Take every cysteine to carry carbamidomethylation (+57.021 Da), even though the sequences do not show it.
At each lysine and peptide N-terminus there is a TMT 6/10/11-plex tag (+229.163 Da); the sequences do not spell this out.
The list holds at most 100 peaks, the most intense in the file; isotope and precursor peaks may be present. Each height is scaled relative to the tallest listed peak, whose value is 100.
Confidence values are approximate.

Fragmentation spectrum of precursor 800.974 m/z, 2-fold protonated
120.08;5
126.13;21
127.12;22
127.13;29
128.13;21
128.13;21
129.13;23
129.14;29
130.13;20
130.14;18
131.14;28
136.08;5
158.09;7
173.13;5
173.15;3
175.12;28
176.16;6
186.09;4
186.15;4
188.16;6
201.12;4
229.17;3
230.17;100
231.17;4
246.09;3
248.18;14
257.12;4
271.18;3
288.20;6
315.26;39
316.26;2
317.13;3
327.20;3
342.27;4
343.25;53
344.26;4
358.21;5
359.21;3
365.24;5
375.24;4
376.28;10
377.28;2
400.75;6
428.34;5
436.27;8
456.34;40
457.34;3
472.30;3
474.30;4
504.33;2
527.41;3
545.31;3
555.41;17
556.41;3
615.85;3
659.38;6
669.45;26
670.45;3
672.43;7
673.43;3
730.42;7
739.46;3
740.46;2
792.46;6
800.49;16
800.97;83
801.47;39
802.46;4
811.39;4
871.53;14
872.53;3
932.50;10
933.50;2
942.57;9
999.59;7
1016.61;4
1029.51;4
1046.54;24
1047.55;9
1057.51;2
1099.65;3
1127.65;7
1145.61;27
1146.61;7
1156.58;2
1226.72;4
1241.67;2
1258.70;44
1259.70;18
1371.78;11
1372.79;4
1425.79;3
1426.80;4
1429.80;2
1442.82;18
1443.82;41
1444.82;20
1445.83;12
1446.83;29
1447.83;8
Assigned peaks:
- y1+, 175.12
- y2+, 288.20
- y3+, 375.24
- y4+, 474.30
- y6+, 659.38
- y7+, 730.42
- y9+, 932.50
- y10+, 1046.54
- y11+, 1145.61
- y12+, 1258.70
- b1+, 343.25
- b2+, 456.34
- b3+, 555.41
- b4+, 669.45
- b6+, 871.53
- b7+, 942.57
- b8+, 999.59
- b9+, 1127.65
- b10+, 1226.72
- y1-NH3+, 158.09
- y2-NH3+, 271.18
- y3-NH3+, 358.21
- y10-NH3+, 1029.51
- y12-NH3+, 1241.67
- a1+, 315.26
- a2+, 428.34
- a3+, 527.41
- a9+, 1099.65
- precursor-NH3++, 792.46
- precursor++, 800.97
- SI-CO internal, 173.13
- GQ internal, 186.09
- SI internal, 201.12
- NM internal, 246.09
- AGQ internal, 257.12
- NMA internal, 317.13
- LVN internal, 327.20
- cleaved tag, 230.17
- reporter ion, 126.13
- reporter ion, 127.12
- reporter ion, 127.13
- reporter ion, 128.13
- reporter ion, 128.13
- reporter ion, 129.13
- reporter ion, 129.14
- reporter ion, 130.13
- reporter ion, 130.14
- reporter ion, 131.14
- cleaved tag isotope, 231.17
- a1+ isotope, 316.26
- b1+ isotope, 344.26
- b2+ isotope, 457.34
- b3+ isotope, 556.41
- b4+ isotope, 670.45
- precursor++ isotope, 801.47
- b6+ isotope, 872.53
- y9+ isotope, 933.50
- y10+ isotope, 1047.55
- y11+ isotope, 1146.61
- y12+ isotope, 1259.70
Suggested sequence: ILVNMAAGQVSIR (99%)
Modifications: only the fixed ones; Molecular formula: C67[13C]4H126N19[15N]O19S; Monoisotopic mass: 1599.9333 Da; Protein: 3-oxoacyl-[acyl-carrier-protein] synthase, mitochondrial (OXSM, Q9NWU1); Position in protein: 183-195; Species: Homo sapiens; Residues the ladder does not order: M5-A6

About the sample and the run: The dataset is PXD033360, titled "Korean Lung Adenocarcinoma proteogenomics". The analysed material came from Homo sapiens. The sample: material: lung tissue; clinical group: never-smoker lung adenocarcinoma without EGFR or ALK alteration; extract: tryptic peptides, high-pH reversed-phase fraction, global proteome; fraction: 7. Proteolysis was carried out with trypsin. Note that the data were acquired on Q Exactive with HCD fragmentation.